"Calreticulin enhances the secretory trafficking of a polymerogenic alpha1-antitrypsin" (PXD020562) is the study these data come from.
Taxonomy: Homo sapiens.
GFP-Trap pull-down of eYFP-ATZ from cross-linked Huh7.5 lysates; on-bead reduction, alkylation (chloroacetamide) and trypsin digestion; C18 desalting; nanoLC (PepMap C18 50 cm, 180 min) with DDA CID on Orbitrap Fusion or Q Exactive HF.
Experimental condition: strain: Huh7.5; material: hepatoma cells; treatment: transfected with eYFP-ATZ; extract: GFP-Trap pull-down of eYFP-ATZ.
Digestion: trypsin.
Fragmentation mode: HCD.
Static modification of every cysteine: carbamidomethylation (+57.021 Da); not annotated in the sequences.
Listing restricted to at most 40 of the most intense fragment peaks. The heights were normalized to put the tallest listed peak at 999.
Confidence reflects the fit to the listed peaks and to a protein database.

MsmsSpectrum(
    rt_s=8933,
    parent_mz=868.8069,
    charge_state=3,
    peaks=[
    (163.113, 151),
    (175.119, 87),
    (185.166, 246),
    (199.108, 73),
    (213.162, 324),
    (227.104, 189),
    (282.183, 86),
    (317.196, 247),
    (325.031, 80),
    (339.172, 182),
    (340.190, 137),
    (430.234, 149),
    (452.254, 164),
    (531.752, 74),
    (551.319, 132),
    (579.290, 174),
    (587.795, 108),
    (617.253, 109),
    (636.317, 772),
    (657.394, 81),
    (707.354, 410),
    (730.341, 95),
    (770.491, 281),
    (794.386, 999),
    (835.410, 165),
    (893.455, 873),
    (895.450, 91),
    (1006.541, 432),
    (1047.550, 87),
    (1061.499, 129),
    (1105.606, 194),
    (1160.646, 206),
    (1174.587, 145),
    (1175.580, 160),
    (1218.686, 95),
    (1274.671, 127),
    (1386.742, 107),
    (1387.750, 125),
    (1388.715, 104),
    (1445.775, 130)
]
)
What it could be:
1. LVLPIAYEFNPELVLVSAGFDAAR (near certain)
Formula: C123H190N28O34; Calculated mass: 2603.3999 Da; Matched intensity: 71%; Source protein: Protein deacetylase HDAC6 (HDAC6, Q9UBN7); Residues: 722-745
Interpreted peaks: y1 = 175.119 | y3 = 317.196 | y5 = 579.290 | y6 = 636.317 | y7 = 707.354 | y8 = 794.386 | y9 = 893.455 | y10 = 1006.541 | y11 = 1105.606 | y12 = 1218.686 | b2 = 213.162 | b7 = 770.491 | b10 = 1160.646 | b12 = 1386.742 | a2 = 185.166 | internal PE-CO = 199.108 | internal PE = 227.104 | internal PIA = 282.183 | internal PEL = 340.190 | b12 isotope = 1387.750